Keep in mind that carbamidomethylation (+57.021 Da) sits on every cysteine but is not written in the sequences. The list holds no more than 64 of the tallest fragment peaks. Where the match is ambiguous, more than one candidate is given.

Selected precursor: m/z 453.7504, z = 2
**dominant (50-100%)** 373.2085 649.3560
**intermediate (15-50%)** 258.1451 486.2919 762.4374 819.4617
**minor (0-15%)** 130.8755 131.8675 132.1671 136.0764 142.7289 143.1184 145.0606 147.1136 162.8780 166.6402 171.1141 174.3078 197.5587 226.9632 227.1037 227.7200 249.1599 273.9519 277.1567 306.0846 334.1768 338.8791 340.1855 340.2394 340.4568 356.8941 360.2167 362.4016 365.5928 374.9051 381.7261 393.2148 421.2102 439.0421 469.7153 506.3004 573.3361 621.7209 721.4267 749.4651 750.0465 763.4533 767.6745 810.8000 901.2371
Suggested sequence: SGLYLPEK
Match probability: 0.99
Mass error: +0.5 ppm
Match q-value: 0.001
Taxon: Saccharomyces cerevisiae
Measured neutral mass: 905.486 Da
Specificity: one end was not made by the enzyme
Fragment assignments:
136.0764 → Y immonium
143.1184 → int(GL-CO)
145.0606 → b2
147.1136 → y1
171.1141 → int(GL)
227.1037 → int(PE)
249.1599 → int(LY-CO)
258.1451 → b3
277.1567 → int(LY)
334.1768 → int(GLY)
340.1855 → int(LPE)
373.2085 → y3
381.7261 → y6²⁺
393.2148 → a4
421.2102 → b4
486.2919 → y4
649.3560 → y5
762.4374 → y6
819.4617 → y7

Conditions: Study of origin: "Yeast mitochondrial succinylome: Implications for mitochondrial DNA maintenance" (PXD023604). Derived from Saccharomyces cerevisiae. The study maps lysine succinylation of proteins in purified mitochondria of Saccharomyces cerevisiae. Mitoplasts from wild type and an LSC1 deletion strain (succinyl-CoA ligase subunit) were analysed in biological triplicates, with anti-succinyllysine enrichment and a protein background aliquot. Peptides were generated by digestion with trypsin. Mass spectrometer LTQ Orbitrap Elite, fragmentation HCD.